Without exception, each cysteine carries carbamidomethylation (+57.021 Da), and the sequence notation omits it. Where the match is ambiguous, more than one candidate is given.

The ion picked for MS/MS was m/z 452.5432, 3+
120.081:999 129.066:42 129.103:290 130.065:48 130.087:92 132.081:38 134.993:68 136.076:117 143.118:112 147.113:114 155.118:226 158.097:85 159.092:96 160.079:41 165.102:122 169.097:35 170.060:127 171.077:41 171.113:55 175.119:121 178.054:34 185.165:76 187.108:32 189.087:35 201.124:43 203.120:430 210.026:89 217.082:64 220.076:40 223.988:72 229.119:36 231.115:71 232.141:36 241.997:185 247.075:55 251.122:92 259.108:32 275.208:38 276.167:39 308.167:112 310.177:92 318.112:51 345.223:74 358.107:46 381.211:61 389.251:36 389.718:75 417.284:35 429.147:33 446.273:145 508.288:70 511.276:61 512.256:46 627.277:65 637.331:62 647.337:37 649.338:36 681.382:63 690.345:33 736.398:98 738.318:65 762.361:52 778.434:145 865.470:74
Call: FMTDVDDDAAKK 0.90
Mass error: +0.2 ppm
Explained intensity: 29%
Neutral mass: 1354.608 Da
Peak annotations: 120.081 = imm F, 129.103 = y1-H2O, 130.087 = y1-NH3, 147.113 = y1, 251.122 = a2, 275.208 = y2, 417.284 = y4, 647.337 = y6, 762.361 = y7
Probably mixed in: VMVCSPGLAHQR, 3+, precursor 452.23. Ions: 175.119 = y1, 231.115 = b2, 511.276 = y4, 681.382 = y6, 778.434 = y7, 865.470 = y8

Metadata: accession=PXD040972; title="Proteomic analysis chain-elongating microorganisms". The peptides come from proteins digested with trypsin. Recorded with HCD fragmentation (instrument: Q Exactive).